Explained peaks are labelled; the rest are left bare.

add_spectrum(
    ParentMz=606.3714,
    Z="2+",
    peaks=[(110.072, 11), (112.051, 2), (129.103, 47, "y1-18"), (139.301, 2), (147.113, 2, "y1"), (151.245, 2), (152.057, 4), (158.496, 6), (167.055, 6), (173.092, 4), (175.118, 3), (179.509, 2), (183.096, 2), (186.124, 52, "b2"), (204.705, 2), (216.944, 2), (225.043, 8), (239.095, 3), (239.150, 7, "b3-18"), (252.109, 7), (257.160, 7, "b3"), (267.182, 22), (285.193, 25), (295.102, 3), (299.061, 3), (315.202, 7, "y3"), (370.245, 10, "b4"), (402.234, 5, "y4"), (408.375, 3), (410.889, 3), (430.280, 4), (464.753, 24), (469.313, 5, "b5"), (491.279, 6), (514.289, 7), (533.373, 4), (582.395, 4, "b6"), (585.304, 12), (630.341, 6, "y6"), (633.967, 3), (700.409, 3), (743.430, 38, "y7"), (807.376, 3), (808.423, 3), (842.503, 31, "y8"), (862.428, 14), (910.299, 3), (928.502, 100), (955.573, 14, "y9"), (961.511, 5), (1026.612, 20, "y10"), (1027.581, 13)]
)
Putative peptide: GKALVIVESPAK (0.99)
Modifications: none
Chemical formula: C55H98N14O16
Calculated monoisotopic mass: 1210.7285 Da
Error: -0.2 ppm
Source protein: DNA topoisomerase 1 (topA, P06612)
Position in protein: 2-13
Neutral mass: 1210.728 Da

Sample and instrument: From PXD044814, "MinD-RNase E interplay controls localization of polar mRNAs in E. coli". The sample analysed here came from Escherichia coli. The study asks which proteins localize E. coli mRNAs to the cell poles. Polar transcripts tagged with MS2 binding sites, or an untagged binding-site control, were expressed in a minicell-producing strain. Proteins bound to MS2-GFP were pulled down from purified minicells with anti-GFP and identified by LC-MS/MS. The enzyme used for digestion was trypsin. The mass spectrometer used for acquisition was Q Exactive Plus. Note that fragments of known charge are reported as if singly charged.